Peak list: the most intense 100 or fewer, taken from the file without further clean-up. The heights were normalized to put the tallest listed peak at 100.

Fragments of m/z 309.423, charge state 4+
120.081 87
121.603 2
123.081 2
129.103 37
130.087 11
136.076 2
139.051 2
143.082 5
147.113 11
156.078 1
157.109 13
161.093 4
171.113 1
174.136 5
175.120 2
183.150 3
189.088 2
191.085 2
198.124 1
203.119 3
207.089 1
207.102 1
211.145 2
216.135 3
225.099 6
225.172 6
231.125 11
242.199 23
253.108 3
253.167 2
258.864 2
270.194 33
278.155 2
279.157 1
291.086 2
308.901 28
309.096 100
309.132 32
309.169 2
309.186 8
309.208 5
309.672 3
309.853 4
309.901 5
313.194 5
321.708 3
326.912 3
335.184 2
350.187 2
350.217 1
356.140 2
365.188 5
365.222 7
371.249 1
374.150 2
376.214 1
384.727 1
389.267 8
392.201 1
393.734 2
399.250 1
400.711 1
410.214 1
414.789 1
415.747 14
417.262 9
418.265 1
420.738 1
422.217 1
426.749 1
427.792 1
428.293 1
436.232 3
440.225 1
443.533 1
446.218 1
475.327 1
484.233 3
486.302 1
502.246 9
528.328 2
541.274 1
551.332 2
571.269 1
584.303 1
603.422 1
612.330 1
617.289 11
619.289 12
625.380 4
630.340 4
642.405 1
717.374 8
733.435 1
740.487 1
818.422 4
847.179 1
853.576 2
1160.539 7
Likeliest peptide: RLFTSKHSMK
Certainty: very high
PTMs: none; Molecular formula: C54H91N17O14S; Monoisotopic mass: 1233.6652 Da; Intensity explained: 44%; Bonds covered: 8 of 9; Protein match: Zinc finger protein ZXDC (ZXDC, Q2QGD7); Location: 460-469; Observed mass: 1233.663 Da
Identified fragments: imm(F) 120.081, y1-H2O 129.103, y1-NH3 130.087, y1 147.113, int(TS-CO) 161.093, int(TS) 189.088, int(SK-H2O) 198.124, int(HS-H2O) 207.089, int(SK) 216.135, int(HS) 225.099, a2 242.199, b2-NH3 253.167, b2 270.194, y2 278.155, y6-H2O(2+) 350.187, int(HSM) 356.140, y3 365.188, a3 389.267, b3-H2O 399.250, y7-H2O(2+) 400.711, b3 417.262, b3 13C 418.265, b7-H2O(2+) 426.749, int(SKHS) 440.225, y4-H2O 484.233, y4 502.246, y5-H2O 612.330, y5 630.340, y6 717.374, b6 733.435, y7 818.422

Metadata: The biological material was derived from Homo sapiens. Conditions of this sample: material: lung tumor tissue; clinical group: non-small cell lung carcinoma; extract: MHC class I immunoprecipitation (W6/32), eluted peptides. The peptides were measured without protease digestion. The mass spectrometer used for acquisition was orbitrap.